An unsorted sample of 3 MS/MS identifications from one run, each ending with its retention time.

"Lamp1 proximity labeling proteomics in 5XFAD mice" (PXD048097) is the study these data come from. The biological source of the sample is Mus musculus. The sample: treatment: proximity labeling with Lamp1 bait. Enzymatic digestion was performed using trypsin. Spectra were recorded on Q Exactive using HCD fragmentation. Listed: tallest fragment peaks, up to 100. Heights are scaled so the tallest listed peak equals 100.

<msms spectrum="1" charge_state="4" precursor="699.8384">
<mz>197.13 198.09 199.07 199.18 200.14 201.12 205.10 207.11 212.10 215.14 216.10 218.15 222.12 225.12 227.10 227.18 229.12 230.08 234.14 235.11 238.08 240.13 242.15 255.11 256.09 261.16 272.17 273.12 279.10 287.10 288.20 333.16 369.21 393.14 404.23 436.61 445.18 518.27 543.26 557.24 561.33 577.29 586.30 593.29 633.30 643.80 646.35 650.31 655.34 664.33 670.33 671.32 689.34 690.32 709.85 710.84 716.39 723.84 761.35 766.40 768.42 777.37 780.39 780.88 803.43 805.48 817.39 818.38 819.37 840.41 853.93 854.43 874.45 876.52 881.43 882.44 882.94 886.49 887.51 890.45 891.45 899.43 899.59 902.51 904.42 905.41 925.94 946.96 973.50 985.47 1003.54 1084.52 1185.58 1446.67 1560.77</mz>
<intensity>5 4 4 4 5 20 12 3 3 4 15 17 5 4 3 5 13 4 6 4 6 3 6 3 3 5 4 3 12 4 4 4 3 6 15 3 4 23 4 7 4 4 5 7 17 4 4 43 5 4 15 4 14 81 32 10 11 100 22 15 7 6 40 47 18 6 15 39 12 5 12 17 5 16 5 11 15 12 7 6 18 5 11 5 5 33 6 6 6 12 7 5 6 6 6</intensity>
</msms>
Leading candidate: SGAFGHLFRPDNFIFGQSGAGN[Deamidated]NWAK (85%); or SGAFGHLFRPDNFIFGQSGAGNN[Deamidated]WAK (10%)
The doubt is over which residue is modified.
Annotated peaks, assuming the first: b3-H2O 198.09, y2-H2O 200.14, y2-NH3 201.12, int(FG) 205.10, b3 216.10, y2 218.15, int(DN) 230.08, int(LF) 261.16, int(GN[Deamidated]N) 287.10, int(FGQ) 333.16, y3 404.23, y4 518.27, b6 557.24, b11(2+) 593.29, y5 633.30, b12(2+) 650.31, b7 670.33, y6 690.32, b13(2+) 723.84, y7 761.35, b14(2+) 780.39, b14(2+) isotope 780.88, b8 817.39, y8 818.38, b15(2+) 853.93, b15(2+) isotope 854.43, b16(2+) 882.44, b16(2+) isotope 882.94, y9 905.41, b9 973.50, b11 1185.58, b13 1446.67
Eluted at 148.0 min

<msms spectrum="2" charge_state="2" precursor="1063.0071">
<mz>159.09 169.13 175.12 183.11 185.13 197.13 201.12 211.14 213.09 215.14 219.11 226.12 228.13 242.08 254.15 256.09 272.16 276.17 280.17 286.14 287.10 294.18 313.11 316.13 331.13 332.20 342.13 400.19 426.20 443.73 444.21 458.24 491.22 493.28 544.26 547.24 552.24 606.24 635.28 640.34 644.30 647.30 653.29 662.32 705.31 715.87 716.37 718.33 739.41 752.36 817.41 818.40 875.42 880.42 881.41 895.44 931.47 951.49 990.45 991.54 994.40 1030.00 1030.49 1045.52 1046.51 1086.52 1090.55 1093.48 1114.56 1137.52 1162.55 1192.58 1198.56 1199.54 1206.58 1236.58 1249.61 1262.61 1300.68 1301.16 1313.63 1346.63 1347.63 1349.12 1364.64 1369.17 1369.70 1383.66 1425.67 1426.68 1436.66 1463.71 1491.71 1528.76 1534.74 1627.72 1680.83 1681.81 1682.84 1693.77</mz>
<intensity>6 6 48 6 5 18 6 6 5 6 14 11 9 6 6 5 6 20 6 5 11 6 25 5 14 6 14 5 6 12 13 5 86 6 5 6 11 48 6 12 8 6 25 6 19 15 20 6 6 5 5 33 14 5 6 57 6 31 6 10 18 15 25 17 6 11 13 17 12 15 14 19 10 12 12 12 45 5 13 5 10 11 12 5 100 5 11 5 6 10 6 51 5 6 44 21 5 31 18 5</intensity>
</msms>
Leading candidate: GDSALFAVN[Deamidated]GFNILVDGGSDR (99%)
Annotated peaks: y1 175.12, int(AL) 185.13, int(FA) 219.11, int(NI) 228.13, b3-H2O 242.08, int(SAL-H2O) 254.15, int(SAL) 272.16, int(AVN[Deamidated]) 286.14, b4-H2O 313.11, b4 331.13, int(ALF) 332.20, b5-H2O 426.20, b5 444.21, y5 491.22, y6 606.24, b7-H2O 644.30, b7 662.32, y7 705.31, y8 818.40, y9 931.47, y10 1045.52, y11 1192.58, y12 1249.61, y13-H2O 1346.63, y13-NH3 1347.63, y13 1364.64, y14 1463.71, y15 1534.74, y16 1681.81
Eluted at 157.4 min

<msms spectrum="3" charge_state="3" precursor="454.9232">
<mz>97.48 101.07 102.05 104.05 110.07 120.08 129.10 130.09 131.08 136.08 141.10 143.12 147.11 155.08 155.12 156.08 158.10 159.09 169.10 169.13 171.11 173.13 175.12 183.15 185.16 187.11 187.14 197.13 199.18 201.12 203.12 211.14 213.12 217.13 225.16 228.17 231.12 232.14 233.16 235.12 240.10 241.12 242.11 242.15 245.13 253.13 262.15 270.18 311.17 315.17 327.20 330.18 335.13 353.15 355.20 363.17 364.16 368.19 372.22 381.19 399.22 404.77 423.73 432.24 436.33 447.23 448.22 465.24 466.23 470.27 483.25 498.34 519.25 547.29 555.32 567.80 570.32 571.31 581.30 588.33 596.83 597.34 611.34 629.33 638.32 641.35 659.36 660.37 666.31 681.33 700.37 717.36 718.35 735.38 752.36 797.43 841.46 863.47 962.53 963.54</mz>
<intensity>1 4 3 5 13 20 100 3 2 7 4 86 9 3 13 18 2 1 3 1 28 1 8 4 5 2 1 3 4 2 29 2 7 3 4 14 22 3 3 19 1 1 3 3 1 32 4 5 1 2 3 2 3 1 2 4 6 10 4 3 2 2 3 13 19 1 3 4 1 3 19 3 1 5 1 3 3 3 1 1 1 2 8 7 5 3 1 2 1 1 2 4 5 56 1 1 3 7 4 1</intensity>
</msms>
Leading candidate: GLVMVKPGSIQPH (99%)
Annotated peaks: immonium Q 101.07, immonium M 104.05, immonium H 110.07, a2 143.12, int(PG) 155.08, y1 156.08, b2 171.11, int(SI-CO) 173.13, int(SI) 201.12, int(VM-CO) 203.12, int(VK) 228.17, int(VM) 231.12, y2-H2O 235.12, int(PGS) 242.11, int(IQ) 242.15, y2 253.13, b3 270.18, int(VMV) 330.18, int(PGSI) 355.20, y3-H2O 363.17, y3-NH3 364.16, y7(2+) 368.19, y3 381.19, y8-NH3(2+) 423.73, y8(2+) 432.24, int(PGSIQ) 483.25, y10(2+) 547.29, y5 581.30, y11(2+) 596.83, y6 638.32, y7-NH3 718.35, y7 735.38, y8 863.47
Eluted at 81.1 min